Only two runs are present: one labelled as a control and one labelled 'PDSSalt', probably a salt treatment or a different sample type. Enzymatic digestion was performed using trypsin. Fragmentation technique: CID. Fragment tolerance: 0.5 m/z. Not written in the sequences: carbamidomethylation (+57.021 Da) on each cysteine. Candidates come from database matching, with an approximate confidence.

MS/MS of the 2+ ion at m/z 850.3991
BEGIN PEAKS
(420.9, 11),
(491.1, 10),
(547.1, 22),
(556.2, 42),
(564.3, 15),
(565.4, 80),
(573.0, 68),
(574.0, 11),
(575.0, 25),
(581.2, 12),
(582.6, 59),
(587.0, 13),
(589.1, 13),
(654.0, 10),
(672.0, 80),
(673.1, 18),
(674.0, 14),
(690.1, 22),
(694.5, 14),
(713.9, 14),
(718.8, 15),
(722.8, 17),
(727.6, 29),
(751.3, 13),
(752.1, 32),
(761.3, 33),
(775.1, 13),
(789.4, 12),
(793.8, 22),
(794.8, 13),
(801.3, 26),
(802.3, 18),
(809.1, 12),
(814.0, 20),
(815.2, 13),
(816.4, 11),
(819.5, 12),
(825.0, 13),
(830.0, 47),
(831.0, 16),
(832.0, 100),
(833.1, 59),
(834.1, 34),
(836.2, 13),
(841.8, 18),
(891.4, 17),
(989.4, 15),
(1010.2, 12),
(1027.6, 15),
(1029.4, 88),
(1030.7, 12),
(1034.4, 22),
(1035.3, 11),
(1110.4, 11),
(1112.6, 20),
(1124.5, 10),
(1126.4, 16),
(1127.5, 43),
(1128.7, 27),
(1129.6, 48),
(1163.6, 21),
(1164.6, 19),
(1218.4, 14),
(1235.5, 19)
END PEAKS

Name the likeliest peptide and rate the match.
VFFANSGSEANDSQVK
Confidence: 99%
Other candidates: none in contention

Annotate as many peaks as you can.
761.3 [y7], 1034.4 [y10], 690.1 [y6], 1235.5 [y12], 1010.2 [b10], 1035.3 [y10 13C], 654.0 [y13++], 1124.5 [b11]

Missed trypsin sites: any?
None.

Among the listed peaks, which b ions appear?
b10 and b11.

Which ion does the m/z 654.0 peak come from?
The ion observed at m/z 654.0 is y13++. It represents the last 13 residues (ANSGSEANDSQVK), charge 2+.